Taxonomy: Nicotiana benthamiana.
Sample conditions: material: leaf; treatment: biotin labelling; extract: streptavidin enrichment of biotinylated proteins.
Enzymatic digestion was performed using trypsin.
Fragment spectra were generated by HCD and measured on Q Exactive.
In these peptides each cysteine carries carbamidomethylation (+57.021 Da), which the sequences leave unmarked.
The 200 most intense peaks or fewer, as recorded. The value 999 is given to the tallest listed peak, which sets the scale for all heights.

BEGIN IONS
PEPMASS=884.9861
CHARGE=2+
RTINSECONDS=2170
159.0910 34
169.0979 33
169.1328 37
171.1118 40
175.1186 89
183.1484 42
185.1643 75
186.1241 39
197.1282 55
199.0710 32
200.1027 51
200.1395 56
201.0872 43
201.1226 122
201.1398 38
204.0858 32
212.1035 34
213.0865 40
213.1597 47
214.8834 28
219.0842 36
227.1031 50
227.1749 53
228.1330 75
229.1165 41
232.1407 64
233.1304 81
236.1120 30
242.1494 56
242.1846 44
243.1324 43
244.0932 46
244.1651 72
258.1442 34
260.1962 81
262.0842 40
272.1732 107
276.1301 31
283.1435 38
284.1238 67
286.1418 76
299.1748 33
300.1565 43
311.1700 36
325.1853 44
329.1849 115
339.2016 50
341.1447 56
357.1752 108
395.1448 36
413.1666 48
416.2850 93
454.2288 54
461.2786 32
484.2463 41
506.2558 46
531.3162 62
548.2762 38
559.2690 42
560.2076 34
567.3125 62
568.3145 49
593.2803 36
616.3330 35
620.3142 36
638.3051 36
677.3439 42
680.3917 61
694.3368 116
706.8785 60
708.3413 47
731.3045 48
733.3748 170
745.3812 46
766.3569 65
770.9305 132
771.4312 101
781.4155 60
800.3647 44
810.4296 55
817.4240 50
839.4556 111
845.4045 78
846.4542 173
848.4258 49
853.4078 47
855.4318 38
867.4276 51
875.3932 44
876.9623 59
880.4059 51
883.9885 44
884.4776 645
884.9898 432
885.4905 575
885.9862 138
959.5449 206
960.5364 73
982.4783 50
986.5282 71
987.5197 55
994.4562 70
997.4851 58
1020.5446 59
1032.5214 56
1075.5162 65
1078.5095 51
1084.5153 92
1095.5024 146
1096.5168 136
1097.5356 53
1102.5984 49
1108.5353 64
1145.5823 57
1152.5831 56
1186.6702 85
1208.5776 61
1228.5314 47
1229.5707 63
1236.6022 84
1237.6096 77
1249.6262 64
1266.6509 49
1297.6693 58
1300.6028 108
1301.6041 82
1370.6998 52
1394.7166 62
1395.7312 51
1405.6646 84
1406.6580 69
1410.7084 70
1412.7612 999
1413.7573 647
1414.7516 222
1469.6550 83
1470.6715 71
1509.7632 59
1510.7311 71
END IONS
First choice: DLKPENLLISDN[Deamidated]GVLK
Confidence: 99%
Close rivals: none close
Calculated mass: 1767.9618 Da | Residues the ladder does not order: D1-L2, P4-E5, N6-L7, S10-D11, L15-K16
Peak identities: 260.1962 (y2), 416.2850 (y4), 531.3162 (y5), 733.3748 (y7), 846.4542 (y8), 959.5449 (y9), 1186.6702 (y11), 1412.7612 (y13), 706.8785 (y13²⁺), 770.9305 (y14²⁺), 229.1165 (b2), 810.4296 (b7), 677.3439 (b12²⁺), 1410.7084 (b13), 1509.7632 (b14), 242.1846 (y2-H2O), 339.2016 (b3-H2O), 201.1226 (a2), 884.9898 (p²⁺), 341.1447 (int. PEN), 357.1752 (int. ENL), 454.2288 (int. PENL), 567.3125 (int. PENLL), 680.3917 (int. PENLLI), 771.4312 (y14²⁺ M+1), 885.4905 (p²⁺ M+1), 885.9862 (p²⁺ M+2), 1413.7573 (y13 M+1), 1414.7516 (y13 M+2)